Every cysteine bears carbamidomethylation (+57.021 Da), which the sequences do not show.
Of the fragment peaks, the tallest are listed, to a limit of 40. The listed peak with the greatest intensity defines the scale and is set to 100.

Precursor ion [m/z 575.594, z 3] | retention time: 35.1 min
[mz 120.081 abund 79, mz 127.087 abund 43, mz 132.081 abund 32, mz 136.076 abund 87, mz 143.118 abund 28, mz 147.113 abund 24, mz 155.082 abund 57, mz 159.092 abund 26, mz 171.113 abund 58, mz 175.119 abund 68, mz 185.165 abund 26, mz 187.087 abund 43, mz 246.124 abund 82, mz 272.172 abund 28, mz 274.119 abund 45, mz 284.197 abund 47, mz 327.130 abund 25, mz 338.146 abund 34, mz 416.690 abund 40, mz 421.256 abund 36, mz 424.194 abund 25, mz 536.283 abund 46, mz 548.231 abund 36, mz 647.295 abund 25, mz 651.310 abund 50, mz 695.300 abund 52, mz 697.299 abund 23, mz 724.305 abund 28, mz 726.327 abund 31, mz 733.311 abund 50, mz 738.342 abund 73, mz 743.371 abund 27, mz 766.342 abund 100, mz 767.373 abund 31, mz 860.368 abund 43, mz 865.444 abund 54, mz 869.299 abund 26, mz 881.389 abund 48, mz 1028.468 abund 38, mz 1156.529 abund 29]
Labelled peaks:
y(1) 175.119
y(4) 548.231
y(5) 695.300
y(6) 766.342
y(8) 1028.468
y(9) 1156.529
y(10)(2+) 647.295
y(12)(2+) 726.327
b(2) 274.119
b(6) 697.299
b(7) 860.368
a(2) 246.124
VA-CO internal 143.118
VA internal 171.113
SAHQ internal 424.194
imm(F) 120.081
imm(Y) 136.076
imm(W) 159.092
Top hit: SWSAHQYVAFEDER
Probability correct: 0.99
Chemical formula: C77H105N21O25
Theoretical neutral mass: 1723.7590 Da
Matched intensity: 50%
Backbone bonds with an ion: 9 of 13
Measured neutral mass: 1723.760 Da

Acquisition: Organism(s): Cupriavidus necator H16. Sample details: strain: H16 (DSM 428); genome: GCA_000009285.2; material: whole cells; setting: chemostat steady state; medium: minimal medium, ammonium limitation (fructose carbon source); dilution rate: 0.25 per hour. Digestion of the proteins employed trypsin. Which instrument and fragmentation? Q Exactive HF and HCD.